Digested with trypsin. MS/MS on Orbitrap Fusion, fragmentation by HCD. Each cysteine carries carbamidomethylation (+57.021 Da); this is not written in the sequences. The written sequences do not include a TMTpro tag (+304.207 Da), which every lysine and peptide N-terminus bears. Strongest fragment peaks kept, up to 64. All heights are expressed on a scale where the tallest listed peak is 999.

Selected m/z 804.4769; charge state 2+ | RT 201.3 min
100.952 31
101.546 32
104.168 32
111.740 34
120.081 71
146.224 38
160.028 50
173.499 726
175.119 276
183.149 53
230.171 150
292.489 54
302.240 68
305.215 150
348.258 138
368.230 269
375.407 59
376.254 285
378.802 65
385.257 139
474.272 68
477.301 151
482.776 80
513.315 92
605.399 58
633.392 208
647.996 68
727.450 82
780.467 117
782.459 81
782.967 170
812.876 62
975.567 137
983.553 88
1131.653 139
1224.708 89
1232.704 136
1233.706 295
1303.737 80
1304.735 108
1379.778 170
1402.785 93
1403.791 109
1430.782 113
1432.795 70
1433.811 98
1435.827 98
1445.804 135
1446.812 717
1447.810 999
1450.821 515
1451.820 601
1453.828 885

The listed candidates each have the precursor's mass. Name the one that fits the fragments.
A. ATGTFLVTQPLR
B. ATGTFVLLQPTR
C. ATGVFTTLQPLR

Select C (ATGVFTTLQPLR). Totals of matched b and y ions: 8 for A, 7 for B and 11 for C.

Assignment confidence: high
Ions assigned:
* 120.081 = imm F
* 175.119 = y1
* 305.215 = cleaved tag
* 348.258 = a1
* 368.230 = y3-NH3
* 376.254 = b1
* 385.257 = y3
* 477.301 = b2
* 513.315 = y4
* 605.399 = a4
* 633.392 = b4
* 727.450 = y6
* 780.467 = b5
* 975.567 = y8
* 1131.653 = y10
* 1232.704 = y11
* 1303.737 = b10-NH3
* 1304.735 = b10-NH3 iso1